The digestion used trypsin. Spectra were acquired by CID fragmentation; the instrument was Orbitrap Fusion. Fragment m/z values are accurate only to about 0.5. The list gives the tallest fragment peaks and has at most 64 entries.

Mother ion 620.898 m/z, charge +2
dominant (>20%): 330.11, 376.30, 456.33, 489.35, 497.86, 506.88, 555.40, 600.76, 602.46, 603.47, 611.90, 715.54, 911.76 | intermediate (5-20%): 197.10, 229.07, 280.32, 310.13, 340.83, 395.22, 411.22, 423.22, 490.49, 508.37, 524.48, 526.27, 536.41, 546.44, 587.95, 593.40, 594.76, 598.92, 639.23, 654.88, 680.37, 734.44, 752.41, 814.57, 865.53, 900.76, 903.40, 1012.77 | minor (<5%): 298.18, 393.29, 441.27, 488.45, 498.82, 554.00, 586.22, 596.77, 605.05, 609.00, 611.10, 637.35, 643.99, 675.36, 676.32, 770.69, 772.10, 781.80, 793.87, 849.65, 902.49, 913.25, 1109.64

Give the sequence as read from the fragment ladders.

In neutral form, the 2+ precursor at m/z 620.898 has a mass of 1239.781 Da.

The y series goes from the C-terminus, and its starting value is water plus a proton (19.018):
y1 376.30: +357.28 = K(+229.16)
y2 489.35: +113.05 = L/I
y3 602.46: +113.11 = L/I
y4 715.54: +113.08 = L/I
y5 814.57: +99.03 = V
y6 911.76: +97.19 = P
y7 1012.77: +101.01 = T
Remainder from the last y ion to MH+: 228.02 = possibly D + L/I, or E + V, or M + P, or N + N

b series read N-terminus first; origin at a proton (1.007):
b2 229.07: +228.06 = possibly D + L/I, or E + V, or M + P, or N + N
b3 330.11: +101.04 = T
b5 526.27: +196.16 = possibly P + V
b6 639.23: +112.96 = L/I
b7 752.41: +113.18 = L/I
b8 865.53: +113.12 = L/I
What remains between the final b ion and the whole peptide (MH+, less water)? 357.25 = K(+229.16)

These singly charged ions give only part of the sequence: <228.06>TPVLLLK(+229.16). L = Leu or Ile.

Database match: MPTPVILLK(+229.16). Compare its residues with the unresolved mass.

228.06 Da is MP, whose residues add up to 228.093.
Calculated mass 1239.783 Da; observed 1239.781 Da.

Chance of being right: 99%
Marked peaks: [(229.07, "b2"), (330.11, "b3"), (376.30, "y1"), (456.33, "y6++"), (489.35, "y2"), (490.49, "y2 isotope"), (497.86, "y7-H2O++"), (506.88, "y7++"), (526.27, "b5"), (555.40, "y8++"), (602.46, "y3"), (603.47, "y3 isotope"), (611.90, "parent-H2O++"), (639.23, "b6"), (715.54, "y4"), (734.44, "b7-H2O"), (752.41, "b7"), (814.57, "y5"), (865.53, "b8"), (911.76, "y6"), (1012.77, "y7")]